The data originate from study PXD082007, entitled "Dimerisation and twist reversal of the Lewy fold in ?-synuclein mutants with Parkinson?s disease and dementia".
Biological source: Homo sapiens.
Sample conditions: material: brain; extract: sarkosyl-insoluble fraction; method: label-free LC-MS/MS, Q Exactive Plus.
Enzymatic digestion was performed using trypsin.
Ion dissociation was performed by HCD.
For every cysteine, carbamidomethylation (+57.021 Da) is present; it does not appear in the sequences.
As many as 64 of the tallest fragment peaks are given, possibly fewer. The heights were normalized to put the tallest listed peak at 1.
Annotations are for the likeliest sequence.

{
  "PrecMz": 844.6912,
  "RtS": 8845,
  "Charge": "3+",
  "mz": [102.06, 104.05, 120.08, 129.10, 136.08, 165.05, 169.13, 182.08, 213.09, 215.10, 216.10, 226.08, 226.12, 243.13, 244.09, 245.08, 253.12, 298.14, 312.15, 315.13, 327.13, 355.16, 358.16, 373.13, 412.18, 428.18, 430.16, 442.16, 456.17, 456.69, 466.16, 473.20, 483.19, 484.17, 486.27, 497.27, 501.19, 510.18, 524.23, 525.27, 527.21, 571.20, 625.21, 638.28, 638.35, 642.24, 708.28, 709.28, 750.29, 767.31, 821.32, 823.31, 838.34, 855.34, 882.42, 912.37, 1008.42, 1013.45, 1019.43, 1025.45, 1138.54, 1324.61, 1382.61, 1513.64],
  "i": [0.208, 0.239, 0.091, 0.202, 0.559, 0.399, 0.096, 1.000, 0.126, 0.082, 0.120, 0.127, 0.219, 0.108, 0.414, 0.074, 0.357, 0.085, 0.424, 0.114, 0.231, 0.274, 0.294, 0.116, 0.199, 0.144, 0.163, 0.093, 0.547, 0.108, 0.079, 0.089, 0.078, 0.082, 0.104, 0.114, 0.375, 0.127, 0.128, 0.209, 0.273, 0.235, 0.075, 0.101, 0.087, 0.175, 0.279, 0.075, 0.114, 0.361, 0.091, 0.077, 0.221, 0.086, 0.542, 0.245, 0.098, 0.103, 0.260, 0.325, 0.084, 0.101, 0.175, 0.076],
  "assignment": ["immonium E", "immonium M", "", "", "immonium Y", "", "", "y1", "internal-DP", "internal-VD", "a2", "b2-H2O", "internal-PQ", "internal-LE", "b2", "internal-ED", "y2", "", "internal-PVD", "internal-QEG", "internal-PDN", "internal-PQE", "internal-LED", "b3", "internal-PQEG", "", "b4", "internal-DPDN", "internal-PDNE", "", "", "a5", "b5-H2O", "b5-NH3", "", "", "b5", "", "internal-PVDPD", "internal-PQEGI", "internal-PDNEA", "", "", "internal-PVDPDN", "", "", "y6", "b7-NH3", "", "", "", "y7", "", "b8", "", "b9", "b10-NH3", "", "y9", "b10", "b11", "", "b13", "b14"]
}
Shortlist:
- NEEGAPQEGILEDMPVDPDNEAY: 99%
Calculated monoisotopic mass: 2531.0646 Da
Precursor error: -5.1 ppm
Intensity explained: 72%
Backbone bonds with an ion: 14 of 22
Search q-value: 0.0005
Source protein: Alpha-synuclein (SNCA, P37840)
Precursor neutral mass: 2531.052 Da
Peptide ends: one end was not made by the enzyme
Residues whose order the peaks leave open: N1-E2, P6-E8, E12-D13, P15-V16, P18-E21